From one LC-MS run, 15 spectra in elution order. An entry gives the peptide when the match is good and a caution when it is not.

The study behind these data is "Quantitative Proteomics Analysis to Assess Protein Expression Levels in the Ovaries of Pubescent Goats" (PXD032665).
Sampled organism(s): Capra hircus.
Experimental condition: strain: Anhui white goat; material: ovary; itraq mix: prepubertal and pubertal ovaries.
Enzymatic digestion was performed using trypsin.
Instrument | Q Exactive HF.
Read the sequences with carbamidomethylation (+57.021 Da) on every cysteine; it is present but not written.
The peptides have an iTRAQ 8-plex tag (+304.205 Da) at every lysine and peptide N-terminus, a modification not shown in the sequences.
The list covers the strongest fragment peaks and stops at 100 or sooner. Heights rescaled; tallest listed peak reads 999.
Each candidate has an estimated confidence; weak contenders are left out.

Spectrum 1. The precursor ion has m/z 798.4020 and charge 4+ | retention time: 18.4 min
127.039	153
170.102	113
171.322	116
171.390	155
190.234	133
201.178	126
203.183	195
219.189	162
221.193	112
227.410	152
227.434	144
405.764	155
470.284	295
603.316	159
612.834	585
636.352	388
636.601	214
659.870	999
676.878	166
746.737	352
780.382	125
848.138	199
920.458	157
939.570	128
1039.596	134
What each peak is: nothing assigned
First choice: no peptide assigned

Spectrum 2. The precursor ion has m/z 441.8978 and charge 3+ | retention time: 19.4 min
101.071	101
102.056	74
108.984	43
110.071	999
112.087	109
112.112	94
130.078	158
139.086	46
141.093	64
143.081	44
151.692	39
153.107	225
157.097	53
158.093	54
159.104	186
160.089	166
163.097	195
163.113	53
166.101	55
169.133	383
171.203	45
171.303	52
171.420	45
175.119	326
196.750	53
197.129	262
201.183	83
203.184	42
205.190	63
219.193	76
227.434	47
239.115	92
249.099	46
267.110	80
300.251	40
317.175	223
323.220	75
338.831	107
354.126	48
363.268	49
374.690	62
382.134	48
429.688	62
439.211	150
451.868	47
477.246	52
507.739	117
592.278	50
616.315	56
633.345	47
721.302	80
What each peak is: nothing assigned
First choice: no reliable match

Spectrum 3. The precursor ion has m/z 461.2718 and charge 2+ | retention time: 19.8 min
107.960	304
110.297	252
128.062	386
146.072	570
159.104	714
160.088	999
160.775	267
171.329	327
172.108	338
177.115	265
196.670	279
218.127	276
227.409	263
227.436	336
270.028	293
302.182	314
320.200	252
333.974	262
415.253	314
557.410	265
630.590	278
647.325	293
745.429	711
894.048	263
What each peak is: nothing assigned
First choice: no peptide assigned

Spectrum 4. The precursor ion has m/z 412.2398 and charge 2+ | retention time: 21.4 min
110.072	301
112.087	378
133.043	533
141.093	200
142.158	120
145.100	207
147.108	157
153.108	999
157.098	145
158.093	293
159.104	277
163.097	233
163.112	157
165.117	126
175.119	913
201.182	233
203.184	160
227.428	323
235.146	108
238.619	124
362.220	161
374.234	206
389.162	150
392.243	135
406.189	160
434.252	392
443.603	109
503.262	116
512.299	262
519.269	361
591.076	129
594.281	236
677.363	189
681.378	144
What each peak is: nothing assigned
First choice: unassigned

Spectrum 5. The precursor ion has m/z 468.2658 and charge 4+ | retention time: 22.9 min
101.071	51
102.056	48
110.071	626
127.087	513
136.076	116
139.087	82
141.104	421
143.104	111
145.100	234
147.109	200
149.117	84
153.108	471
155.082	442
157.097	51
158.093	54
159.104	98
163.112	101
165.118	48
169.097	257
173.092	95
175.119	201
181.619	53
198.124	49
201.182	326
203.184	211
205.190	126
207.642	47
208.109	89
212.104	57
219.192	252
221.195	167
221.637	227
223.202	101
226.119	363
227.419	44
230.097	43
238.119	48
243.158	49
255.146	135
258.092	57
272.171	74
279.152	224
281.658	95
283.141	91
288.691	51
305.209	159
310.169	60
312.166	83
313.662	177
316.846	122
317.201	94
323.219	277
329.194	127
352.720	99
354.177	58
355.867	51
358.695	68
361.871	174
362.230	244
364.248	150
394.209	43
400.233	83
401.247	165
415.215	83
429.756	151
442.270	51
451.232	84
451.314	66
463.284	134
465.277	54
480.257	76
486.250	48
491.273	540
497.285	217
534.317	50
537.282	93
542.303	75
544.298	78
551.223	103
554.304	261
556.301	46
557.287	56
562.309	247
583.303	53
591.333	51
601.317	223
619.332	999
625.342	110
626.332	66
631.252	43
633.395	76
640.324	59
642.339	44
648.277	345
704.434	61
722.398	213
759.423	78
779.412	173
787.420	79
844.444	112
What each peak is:
175.119 y1 +R
362.230 b1 +G
491.273 b2 +E
562.309 b3 +A
619.332 b4 +G
787.420 b6 +AP
158.093 y1-NH3
544.298 b3-H2O
601.317 b4-H2O
463.284 a2
534.317 a3
591.333 a4
759.423 a6
102.056 imm(E)
305.209 cleaved tag
First choice: GEAGAPPSARLSLPSR
Est. probability: 0.65

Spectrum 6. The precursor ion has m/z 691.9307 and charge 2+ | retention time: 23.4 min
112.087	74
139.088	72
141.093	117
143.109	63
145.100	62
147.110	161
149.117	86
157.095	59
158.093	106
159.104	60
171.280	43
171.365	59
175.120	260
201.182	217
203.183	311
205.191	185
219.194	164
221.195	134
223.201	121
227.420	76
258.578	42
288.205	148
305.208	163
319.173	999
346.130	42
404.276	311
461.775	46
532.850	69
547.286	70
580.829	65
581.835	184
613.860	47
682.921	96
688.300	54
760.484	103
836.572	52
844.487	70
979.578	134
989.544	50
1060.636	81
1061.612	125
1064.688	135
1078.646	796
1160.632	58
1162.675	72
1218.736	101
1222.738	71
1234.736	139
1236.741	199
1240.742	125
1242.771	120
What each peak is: nothing assigned
First choice: no reliable match

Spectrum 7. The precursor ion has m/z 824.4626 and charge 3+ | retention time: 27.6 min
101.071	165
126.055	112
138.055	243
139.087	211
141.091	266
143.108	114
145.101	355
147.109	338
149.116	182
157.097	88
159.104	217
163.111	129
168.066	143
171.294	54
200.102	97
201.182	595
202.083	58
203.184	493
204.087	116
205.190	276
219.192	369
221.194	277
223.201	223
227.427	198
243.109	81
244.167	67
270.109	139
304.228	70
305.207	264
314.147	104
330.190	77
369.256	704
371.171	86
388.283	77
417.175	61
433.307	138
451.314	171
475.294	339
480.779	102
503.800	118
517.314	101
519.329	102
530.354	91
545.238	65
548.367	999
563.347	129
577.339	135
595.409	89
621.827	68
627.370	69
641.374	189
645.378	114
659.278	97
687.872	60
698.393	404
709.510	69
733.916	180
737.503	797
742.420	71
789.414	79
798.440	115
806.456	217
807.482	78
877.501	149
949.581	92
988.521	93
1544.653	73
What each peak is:
451.314 y1 +K
548.367 y2 +P
806.456 y5 +GSN
877.501 y6 +A
737.503 b1 +K
369.256 b1²⁺
949.581 b3 +PD
475.294 b3²⁺
503.800 b4²⁺ +G
577.339 b5²⁺ +F
641.374 b6²⁺ +Q
698.393 b7²⁺ +N
733.916 b8²⁺ +A
433.307 y1-H2O
530.354 y2-H2O
645.378 y3-NH3
988.521 y7-NH3
789.414 b9-NH3²⁺
709.510 a1
417.175 int(PDGF)
101.071 imm(Q)
First choice: KPDGFQNAQAGSNPK
Est. probability: 0.99

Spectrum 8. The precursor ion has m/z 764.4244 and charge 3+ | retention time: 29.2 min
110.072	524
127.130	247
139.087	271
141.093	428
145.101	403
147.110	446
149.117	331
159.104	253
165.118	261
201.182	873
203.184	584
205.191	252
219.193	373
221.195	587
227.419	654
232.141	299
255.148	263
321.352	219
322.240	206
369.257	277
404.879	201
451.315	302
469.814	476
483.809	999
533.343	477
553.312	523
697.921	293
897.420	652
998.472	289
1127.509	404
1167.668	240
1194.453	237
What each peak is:
553.312 y5
897.420 y8 +PCS
998.472 y9 +T
1127.509 y10 +E
369.257 b1²⁺ +K
483.809 b3²⁺ +TQ
533.343 b4²⁺ +V
697.921 b7²⁺ +VET
255.148 y2-NH3
First choice: KTQVVETPCSPPSPR
Est. probability: 0.98

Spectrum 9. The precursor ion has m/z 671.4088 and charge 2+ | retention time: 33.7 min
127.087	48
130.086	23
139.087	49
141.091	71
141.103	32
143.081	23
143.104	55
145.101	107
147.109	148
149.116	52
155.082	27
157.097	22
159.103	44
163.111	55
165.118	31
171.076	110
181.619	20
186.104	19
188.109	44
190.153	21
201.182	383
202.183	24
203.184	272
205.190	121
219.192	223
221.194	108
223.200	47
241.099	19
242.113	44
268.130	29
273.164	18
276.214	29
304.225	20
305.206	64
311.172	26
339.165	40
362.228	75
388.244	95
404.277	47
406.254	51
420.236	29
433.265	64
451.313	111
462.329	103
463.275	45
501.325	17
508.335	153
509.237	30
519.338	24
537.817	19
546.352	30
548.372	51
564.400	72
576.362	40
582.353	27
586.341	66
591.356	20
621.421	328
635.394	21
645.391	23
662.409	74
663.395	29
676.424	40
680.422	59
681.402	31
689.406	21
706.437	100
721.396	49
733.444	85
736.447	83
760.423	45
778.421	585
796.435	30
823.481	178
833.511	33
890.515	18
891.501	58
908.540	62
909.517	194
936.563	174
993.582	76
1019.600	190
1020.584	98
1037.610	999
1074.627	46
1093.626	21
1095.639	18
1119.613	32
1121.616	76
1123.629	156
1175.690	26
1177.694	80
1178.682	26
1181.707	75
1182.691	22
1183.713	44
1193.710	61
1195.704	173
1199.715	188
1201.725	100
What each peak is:
451.313 y1 +K
564.400 y2 +L
621.421 y3 +G
736.447 y4 +D
823.481 y5 +S
519.338 b2 +IT
721.396 b4 +SD
778.421 b5 +G
891.501 b6 +L
501.325 b2-H2O
760.423 b5-H2O
662.409 precursor-H2O²⁺
First choice: ITSDGLK
Est. probability: 0.45
Also possible: TISDGLK, 0.20

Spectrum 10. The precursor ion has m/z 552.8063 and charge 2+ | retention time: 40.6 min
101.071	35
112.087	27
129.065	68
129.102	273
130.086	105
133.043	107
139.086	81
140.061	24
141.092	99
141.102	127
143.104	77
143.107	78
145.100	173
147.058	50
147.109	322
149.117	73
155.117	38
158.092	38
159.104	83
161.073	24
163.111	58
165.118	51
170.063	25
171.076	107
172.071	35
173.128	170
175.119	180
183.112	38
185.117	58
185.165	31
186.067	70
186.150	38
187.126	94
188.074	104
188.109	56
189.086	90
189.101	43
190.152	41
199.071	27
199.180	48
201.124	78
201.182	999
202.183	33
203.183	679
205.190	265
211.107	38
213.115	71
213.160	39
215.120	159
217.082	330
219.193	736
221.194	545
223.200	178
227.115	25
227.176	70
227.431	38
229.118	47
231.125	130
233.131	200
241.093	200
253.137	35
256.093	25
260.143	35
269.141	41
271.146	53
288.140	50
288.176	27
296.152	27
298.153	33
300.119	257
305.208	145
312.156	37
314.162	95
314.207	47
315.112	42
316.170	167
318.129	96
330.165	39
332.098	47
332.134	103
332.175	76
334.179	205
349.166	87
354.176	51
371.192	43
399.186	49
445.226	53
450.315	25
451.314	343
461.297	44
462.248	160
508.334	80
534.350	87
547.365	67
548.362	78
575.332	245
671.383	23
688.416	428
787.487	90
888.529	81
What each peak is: nothing assigned
First choice: no peptide assigned

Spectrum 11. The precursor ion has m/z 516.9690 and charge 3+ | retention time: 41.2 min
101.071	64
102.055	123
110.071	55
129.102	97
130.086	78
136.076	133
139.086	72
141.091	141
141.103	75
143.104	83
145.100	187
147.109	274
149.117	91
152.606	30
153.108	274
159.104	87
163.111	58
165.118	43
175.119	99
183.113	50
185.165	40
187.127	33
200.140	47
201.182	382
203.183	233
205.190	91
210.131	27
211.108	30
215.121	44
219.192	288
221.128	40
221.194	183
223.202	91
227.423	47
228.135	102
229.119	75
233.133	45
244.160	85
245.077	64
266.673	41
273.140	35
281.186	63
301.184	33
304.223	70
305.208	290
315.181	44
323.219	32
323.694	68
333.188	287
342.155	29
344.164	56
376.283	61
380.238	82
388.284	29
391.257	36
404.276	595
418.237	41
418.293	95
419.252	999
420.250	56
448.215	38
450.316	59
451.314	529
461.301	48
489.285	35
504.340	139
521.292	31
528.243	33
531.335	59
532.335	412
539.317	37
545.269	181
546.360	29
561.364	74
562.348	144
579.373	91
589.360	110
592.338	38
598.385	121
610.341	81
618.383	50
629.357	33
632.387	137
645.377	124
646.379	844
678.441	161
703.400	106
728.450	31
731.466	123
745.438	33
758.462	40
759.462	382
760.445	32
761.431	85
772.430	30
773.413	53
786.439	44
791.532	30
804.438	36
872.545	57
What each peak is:
451.314 y1 +K
598.385 y2 +F
745.438 y3 +F
419.252 b1 +N
532.335 b2 +I
589.360 b3 +G
703.400 b4 +N
804.438 b5 +T
786.439 b5-H2O
391.257 a1
504.340 a2
561.364 a3
305.208 cleaved tag
First choice: NIGNTFFK
Est. probability: 0.90
Further peaks fit a co-eluting peptide: VIDELDVKPDGTR (4+), giving y1 175.119, y3 333.188, y4 448.215, b3 632.387, b4 761.431

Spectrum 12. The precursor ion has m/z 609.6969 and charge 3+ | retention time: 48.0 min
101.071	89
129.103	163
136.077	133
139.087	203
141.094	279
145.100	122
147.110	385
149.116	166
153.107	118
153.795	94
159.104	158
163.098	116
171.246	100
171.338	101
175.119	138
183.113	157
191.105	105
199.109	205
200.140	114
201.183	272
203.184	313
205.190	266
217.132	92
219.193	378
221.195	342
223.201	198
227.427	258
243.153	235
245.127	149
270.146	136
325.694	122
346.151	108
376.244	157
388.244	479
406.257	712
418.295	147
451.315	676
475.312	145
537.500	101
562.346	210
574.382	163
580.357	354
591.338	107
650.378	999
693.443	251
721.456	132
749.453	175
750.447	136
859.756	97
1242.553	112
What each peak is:
451.315 y1 +K
580.357 y2 +E
693.443 y3 +L
406.257 b1 +T
650.378 b3 +PF
749.453 b4 +V
562.346 y2-H2O
475.312 a2
721.456 a4
First choice: TPFVASNLLEK
Est. probability: 0.90

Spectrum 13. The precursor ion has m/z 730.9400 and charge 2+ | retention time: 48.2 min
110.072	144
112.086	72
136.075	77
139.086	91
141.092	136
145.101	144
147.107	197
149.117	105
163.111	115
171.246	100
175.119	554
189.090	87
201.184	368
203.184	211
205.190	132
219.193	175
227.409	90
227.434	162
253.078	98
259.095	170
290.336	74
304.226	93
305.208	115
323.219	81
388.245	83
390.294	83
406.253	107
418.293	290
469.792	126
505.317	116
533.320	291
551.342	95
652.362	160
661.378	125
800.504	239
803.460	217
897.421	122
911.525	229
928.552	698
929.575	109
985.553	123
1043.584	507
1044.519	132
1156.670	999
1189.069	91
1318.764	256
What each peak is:
175.119 y1 +R
800.504 y8
928.552 y9 +Q
1043.584 y10 +D
418.293 b1 +L
533.320 b2 +D
661.378 b3 +Q
803.460 b5 +AA
911.525 y9-NH3
985.553 b7-H2O
390.294 a1
112.086 imm(R-NH3)
First choice: LDQAALSLAVR
Est. probability: 0.70

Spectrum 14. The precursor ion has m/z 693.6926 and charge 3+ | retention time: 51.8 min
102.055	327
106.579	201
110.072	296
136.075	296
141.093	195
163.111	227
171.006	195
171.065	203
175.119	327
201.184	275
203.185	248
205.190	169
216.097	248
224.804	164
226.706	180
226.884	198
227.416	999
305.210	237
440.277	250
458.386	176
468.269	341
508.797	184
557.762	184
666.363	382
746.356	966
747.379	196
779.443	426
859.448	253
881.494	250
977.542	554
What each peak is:
175.119 y1 +R
666.363 y5
779.443 y6 +I
977.542 y8 +PT
468.269 b1 +Y
746.356 b3 +YD
859.448 b4 +L
440.277 a1
216.097 int(SQ)
102.055 imm(E)
136.075 imm(Y)
305.210 cleaved tag
First choice: YYDLENPTISQYLR
Est. probability: 0.95

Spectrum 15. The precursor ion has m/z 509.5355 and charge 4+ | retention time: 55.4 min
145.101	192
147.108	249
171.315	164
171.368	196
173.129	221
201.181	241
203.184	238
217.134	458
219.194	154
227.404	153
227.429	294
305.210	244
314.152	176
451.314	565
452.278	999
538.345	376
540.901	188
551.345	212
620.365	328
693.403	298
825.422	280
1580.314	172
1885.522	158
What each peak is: nothing assigned
First choice: unassigned